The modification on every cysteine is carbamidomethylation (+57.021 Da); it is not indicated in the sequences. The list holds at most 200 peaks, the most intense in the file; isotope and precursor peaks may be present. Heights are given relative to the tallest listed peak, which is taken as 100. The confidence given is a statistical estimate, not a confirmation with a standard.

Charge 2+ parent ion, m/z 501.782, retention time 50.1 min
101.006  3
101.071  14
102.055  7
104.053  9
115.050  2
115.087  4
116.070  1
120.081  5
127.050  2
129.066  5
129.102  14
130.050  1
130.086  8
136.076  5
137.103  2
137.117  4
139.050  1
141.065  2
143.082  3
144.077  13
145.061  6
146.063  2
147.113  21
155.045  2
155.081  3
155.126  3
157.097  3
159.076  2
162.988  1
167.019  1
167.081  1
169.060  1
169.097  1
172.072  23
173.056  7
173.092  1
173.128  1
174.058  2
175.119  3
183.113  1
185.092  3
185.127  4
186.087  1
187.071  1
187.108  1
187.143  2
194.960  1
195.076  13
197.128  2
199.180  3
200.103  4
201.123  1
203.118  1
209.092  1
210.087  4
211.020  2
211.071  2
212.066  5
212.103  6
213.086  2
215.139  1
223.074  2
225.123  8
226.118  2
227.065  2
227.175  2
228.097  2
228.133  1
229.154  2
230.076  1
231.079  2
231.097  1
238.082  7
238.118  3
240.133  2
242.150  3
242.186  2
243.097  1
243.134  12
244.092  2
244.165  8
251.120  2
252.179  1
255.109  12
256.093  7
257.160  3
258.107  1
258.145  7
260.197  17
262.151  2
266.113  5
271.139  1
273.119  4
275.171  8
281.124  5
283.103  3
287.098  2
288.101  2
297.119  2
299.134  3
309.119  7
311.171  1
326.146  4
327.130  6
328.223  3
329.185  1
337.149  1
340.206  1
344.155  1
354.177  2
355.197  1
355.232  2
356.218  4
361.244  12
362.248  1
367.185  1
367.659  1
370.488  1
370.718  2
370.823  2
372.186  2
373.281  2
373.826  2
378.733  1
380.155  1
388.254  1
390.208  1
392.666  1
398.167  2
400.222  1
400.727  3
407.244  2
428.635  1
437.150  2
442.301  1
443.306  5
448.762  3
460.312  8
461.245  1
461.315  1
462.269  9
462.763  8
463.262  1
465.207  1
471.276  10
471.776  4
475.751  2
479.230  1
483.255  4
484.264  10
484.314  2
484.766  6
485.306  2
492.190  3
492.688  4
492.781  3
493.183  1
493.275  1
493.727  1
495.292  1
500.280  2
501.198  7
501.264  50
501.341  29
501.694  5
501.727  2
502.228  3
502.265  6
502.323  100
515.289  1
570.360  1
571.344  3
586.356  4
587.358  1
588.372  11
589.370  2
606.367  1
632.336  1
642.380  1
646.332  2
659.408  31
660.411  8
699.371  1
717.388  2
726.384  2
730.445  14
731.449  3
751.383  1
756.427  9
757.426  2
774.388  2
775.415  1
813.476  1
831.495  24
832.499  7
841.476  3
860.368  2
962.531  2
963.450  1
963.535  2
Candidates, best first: {"[Carbamyl]-QTAAQVTLK": "confident, 99%"}
Formula: C42H75N13O15
Calculated mass: 1001.5506 Da
Explained intensity: 31%
Species: Homo sapiens
Stretches of unproven order: none
Peak assignments:
- imm(Q), 101.071
- y1-H2O, 129.102
- y1-NH3, 130.086
- a1, 144.077
- y1, 147.113
- b1, 172.072
- y2-H2O, 242.186
- b2-H2O, 255.109
- b2-NH3, 256.093
- y2, 260.197
- int AAQ, 271.139
- b2, 273.119
- b3-H2O, 326.146
- b3-NH3, 327.130
- b3, 344.155
- y3, 361.244
- y3 isotope, 362.248
- int TAAQ, 372.186
- b4-NH3, 398.167
- int AQVT, 400.222
- y8-H2O++, 407.244
- y4-H2O, 442.301
- y4, 460.312
- y4 isotope, 461.315
- precursor-H2O++, 492.781
- y5-H2O, 570.360
- y5-NH3, 571.344
- y5, 588.372
- y5 isotope, 589.370
- y6-NH3, 642.380
- y6, 659.408
- y6 isotope, 660.411
- y7, 730.445
- y7 isotope, 731.449
- y8-H2O, 813.476
- y8, 831.495
- y8 isotope, 832.499

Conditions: Organism of origin: Homo sapiens. Digestion: trypsin. The experiment used HCD for fragmentation.